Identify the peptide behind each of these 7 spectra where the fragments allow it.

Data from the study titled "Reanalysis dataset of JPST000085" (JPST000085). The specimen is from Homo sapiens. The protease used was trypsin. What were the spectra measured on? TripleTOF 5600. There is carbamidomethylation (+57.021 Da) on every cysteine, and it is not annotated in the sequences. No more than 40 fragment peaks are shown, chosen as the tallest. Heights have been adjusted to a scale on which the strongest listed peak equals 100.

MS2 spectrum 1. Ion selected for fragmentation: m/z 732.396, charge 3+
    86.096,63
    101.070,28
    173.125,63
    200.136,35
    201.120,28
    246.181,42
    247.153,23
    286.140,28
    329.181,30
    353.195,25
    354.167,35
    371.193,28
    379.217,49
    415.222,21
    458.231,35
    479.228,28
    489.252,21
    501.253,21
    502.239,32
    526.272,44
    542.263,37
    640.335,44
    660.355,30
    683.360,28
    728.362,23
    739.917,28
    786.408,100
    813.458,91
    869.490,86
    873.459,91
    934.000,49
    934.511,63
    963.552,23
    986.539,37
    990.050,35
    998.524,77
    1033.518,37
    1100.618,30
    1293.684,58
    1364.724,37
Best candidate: GDIERKSLAINEEFVSIFK
Chance of being right: 0.55
Other possibilities: VLPNLPCVVQEGAIVM(+15.99)ARGR, 0.10
Ion assignments under the best match:
    86.096,63 imm L/I
    101.070,28 unassigned
    173.125,63 unassigned
    200.136,35 unassigned
    201.120,28 unassigned
    246.181,42 unassigned
    247.153,23 unassigned
    286.140,28 b3
    329.181,30 unassigned
    353.195,25 unassigned
    354.167,35 unassigned
    371.193,28 unassigned
    379.217,49 unassigned
    415.222,21 unassigned
    458.231,35 unassigned
    479.228,28 unassigned
    489.252,21 unassigned
    501.253,21 unassigned
    502.239,32 unassigned
    526.272,44 unassigned
    542.263,37 unassigned
    640.335,44 y11-17(2+)
    660.355,30 unassigned
    683.360,28 unassigned
    728.362,23 b13(2+)
    739.917,28 unassigned
    786.408,100 b7
    813.458,91 unassigned
    869.490,86 y7
    873.459,91 unassigned
    934.000,49 unassigned
    934.511,63 unassigned
    963.552,23 unassigned
    986.539,37 unassigned
    990.050,35 unassigned
    998.524,77 y8
    1033.518,37 unassigned
    1100.618,30 unassigned
    1293.684,58 unassigned
    1364.724,37 unassigned

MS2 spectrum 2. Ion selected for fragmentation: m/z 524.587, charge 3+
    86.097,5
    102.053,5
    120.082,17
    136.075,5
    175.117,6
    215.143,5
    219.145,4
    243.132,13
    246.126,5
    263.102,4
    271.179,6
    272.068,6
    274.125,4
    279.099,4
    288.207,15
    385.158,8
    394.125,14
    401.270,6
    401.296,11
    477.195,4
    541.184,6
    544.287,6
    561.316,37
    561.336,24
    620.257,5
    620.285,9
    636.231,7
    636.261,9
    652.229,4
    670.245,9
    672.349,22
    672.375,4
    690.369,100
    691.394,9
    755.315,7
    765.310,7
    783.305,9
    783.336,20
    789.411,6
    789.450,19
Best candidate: IEYDDFVECLLR
Chance of being right: 0.99
Other possibilities: none
Ion assignments:
    86.097,5 imm L/I
    102.053,5 unassigned
    120.082,17 imm F
    136.075,5 imm Y
    175.117,6 y1
    215.143,5 a2
    219.145,4 unassigned
    243.132,13 b2
    246.126,5 unassigned
    263.102,4 internal DF
    271.179,6 y2-17
    272.068,6 unassigned
    274.125,4 unassigned
    279.099,4 internal YD
    288.207,15 y2
    385.158,8 unassigned
    394.125,14 internal YDD
    401.270,6 unassigned
    401.296,11 unassigned
    477.195,4 internal DDFV
    541.184,6 unassigned
    544.287,6 y4-17
    561.316,37 y4
    561.336,24 unassigned
    620.257,5 unassigned
    620.285,9 unassigned
    636.231,7 unassigned
    636.261,9 b5
    652.229,4 unassigned
    670.245,9 unassigned
    672.349,22 y5-18
    672.375,4 unassigned
    690.369,100 y5
    691.394,9 unassigned
    755.315,7 unassigned
    765.310,7 b6-18
    783.305,9 b6
    783.336,20 unassigned
    789.411,6 unassigned
    789.450,19 unassigned

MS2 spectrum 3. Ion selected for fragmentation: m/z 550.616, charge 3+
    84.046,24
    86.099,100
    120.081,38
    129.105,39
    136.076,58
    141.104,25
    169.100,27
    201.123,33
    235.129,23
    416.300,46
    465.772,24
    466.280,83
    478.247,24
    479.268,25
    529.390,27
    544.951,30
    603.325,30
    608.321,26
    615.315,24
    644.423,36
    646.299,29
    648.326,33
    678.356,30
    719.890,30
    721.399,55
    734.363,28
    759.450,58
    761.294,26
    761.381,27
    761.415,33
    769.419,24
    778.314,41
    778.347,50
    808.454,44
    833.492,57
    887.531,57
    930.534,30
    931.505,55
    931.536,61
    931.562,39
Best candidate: KFEEEDLDDILRK
Chance of being right: 0.90
Other possibilities: none
Ion assignments:
    84.046,24 imm E-18
    86.099,100 imm L/I
    120.081,38 imm F
    129.105,39 unassigned
    136.076,58 unassigned
    141.104,25 unassigned
    169.100,27 unassigned
    201.123,33 unassigned
    235.129,23 unassigned
    416.300,46 y3
    465.772,24 unassigned
    466.280,83 unassigned
    478.247,24 unassigned
    479.268,25 unassigned
    529.390,27 y4
    544.951,30 p-17(3+)
    603.325,30 unassigned
    608.321,26 unassigned
    615.315,24 unassigned
    644.423,36 y5
    646.299,29 unassigned
    648.326,33 unassigned
    678.356,30 unassigned
    719.890,30 unassigned
    721.399,55 unassigned
    734.363,28 unassigned
    759.450,58 y6
    761.294,26 b6-17
    761.381,27 y12(2+)
    761.415,33 unassigned
    769.419,24 unassigned
    778.314,41 b6
    778.347,50 unassigned
    808.454,44 unassigned
    833.492,57 unassigned
    887.531,57 unassigned
    930.534,30 unassigned
    931.505,55 unassigned
    931.536,61 unassigned
    931.562,39 unassigned

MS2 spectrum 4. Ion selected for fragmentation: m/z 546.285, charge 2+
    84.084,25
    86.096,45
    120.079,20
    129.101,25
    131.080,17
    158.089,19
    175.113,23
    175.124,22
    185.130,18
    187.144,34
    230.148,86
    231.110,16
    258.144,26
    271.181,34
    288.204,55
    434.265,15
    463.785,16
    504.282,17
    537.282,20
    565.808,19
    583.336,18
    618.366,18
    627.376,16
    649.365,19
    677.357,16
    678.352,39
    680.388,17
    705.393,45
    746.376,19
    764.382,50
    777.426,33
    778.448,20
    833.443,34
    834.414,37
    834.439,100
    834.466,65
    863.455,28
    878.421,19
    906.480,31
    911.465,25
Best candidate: KEEM(+15.99)NRIR
Chance of being right: 0.90
Other possibilities: none
Ion assignments:
    84.084,25 unassigned
    86.096,45 imm L/I
    120.079,20 unassigned
    129.101,25 unassigned
    131.080,17 unassigned
    158.089,19 unassigned
    175.113,23 unassigned
    175.124,22 unassigned
    185.130,18 unassigned
    187.144,34 unassigned
    230.148,86 a2
    231.110,16 unassigned
    258.144,26 b2
    271.181,34 y2-17
    288.204,55 y2
    434.265,15 unassigned
    463.785,16 unassigned
    504.282,17 unassigned
    537.282,20 p-18(2+)
    565.808,19 unassigned
    583.336,18 unassigned
    618.366,18 unassigned
    627.376,16 unassigned
    649.365,19 unassigned
    677.357,16 unassigned
    678.352,39 unassigned
    680.388,17 unassigned
    705.393,45 y5
    746.376,19 unassigned
    764.382,50 unassigned
    777.426,33 unassigned
    778.448,20 unassigned
    833.443,34 unassigned
    834.414,37 y6
    834.439,100 unassigned
    834.466,65 unassigned
    863.455,28 unassigned
    878.421,19 unassigned
    906.480,31 unassigned
    911.465,25 unassigned

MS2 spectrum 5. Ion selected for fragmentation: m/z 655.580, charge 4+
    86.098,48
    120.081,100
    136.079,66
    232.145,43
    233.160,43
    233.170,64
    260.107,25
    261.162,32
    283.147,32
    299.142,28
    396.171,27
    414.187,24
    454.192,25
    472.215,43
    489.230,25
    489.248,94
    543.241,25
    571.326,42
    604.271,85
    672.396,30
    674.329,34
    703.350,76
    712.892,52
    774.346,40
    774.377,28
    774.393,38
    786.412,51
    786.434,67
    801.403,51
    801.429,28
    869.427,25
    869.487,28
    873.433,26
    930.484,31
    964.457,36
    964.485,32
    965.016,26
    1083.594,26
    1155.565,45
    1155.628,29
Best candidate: FLGSEGTGNGQFLRPQGVAVDQEGR
Chance of being right: 0.90
Other possibilities: none
Ion assignments:
    86.098,48 imm L/I
    120.081,100 imm F
    136.079,66 unassigned
    232.145,43 unassigned
    233.160,43 unassigned
    233.170,64 unassigned
    260.107,25 unassigned
    261.162,32 b2
    283.147,32 unassigned
    299.142,28 unassigned
    396.171,27 unassigned
    414.187,24 unassigned
    454.192,25 unassigned
    472.215,43 y4-17
    489.230,25 unassigned
    489.248,94 y4
    543.241,25 unassigned
    571.326,42 unassigned
    604.271,85 y5
    672.396,30 unassigned
    674.329,34 unassigned
    703.350,76 y6
    712.892,52 y13(2+)
    774.346,40 unassigned
    774.377,28 y7
    774.393,38 unassigned
    786.412,51 y14(2+)
    786.434,67 unassigned
    801.403,51 unassigned
    801.429,28 unassigned
    869.427,25 unassigned
    869.487,28 unassigned
    873.433,26 y8
    930.484,31 unassigned
    964.457,36 unassigned
    964.485,32 y18(2+)
    965.016,26 unassigned
    1083.594,26 unassigned
    1155.565,45 y11
    1155.628,29 unassigned

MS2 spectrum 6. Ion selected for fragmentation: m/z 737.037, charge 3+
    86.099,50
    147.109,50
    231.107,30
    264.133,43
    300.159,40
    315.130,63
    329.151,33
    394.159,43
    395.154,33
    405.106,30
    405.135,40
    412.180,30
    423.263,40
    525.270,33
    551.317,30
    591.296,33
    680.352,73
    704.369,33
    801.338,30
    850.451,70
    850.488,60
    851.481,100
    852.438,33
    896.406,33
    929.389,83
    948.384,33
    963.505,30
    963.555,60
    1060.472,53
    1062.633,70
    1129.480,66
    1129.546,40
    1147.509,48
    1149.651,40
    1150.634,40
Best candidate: EAQTLCDELSVLIGEQYLK
Chance of being right: 0.90
Other possibilities: none
Ion assignments:
    86.099,50 imm L/I
    147.109,50 unassigned
    231.107,30 unassigned
    264.133,43 unassigned
    300.159,40 internal IGE
    315.130,63 internal GEQ
    329.151,33 b3
    394.159,43 unassigned
    395.154,33 unassigned
    405.106,30 unassigned
    405.135,40 unassigned
    412.180,30 b4-18
    423.263,40 y3
    525.270,33 b5-18
    551.317,30 y4
    591.296,33 unassigned
    680.352,73 y5
    704.369,33 unassigned
    801.338,30 unassigned
    850.451,70 y7
    850.488,60 unassigned
    851.481,100 unassigned
    852.438,33 unassigned
    896.406,33 unassigned
    929.389,83 b8-18
    948.384,33 unassigned
    963.505,30 unassigned
    963.555,60 y8
    1060.472,53 b9
    1062.633,70 y9
    1129.480,66 b10-18
    1129.546,40 unassigned
    1147.509,48 b10
    1149.651,40 y10
    1150.634,40 unassigned

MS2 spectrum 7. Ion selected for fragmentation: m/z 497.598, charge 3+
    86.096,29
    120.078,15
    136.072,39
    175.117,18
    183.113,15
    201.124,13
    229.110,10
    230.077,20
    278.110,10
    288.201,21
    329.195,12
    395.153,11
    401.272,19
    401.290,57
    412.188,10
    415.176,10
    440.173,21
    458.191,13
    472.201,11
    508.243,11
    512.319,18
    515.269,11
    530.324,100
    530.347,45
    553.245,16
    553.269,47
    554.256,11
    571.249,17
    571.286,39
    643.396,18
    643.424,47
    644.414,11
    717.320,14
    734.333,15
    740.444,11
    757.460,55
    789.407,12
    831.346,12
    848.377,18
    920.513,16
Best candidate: EVDNLYNIEILR
Chance of being right: 0.99
Other possibilities: none
Ion assignments:
    86.096,29 imm L/I
    120.078,15 unassigned
    136.072,39 unassigned
    175.117,18 y1
    183.113,15 unassigned
    201.124,13 a2
    229.110,10 unassigned
    230.077,20 internal DN
    278.110,10 unassigned
    288.201,21 y2
    329.195,12 unassigned
    395.153,11 unassigned
    401.272,19 unassigned
    401.290,57 y3
    412.188,10 unassigned
    415.176,10 unassigned
    440.173,21 b4-18
    458.191,13 b4
    472.201,11 unassigned
    508.243,11 unassigned
    512.319,18 y4-18
    515.269,11 unassigned
    530.324,100 y4
    530.347,45 unassigned
    553.245,16 unassigned
    553.269,47 b5-18
    554.256,11 b5-17
    571.249,17 unassigned
    571.286,39 unassigned
    643.396,18 unassigned
    643.424,47 y5
    644.414,11 unassigned
    717.320,14 b6-17
    734.333,15 b6
    740.444,11 y6-17
    757.460,55 y6
    789.407,12 unassigned
    831.346,12 b7-17
    848.377,18 b7
    920.513,16 y7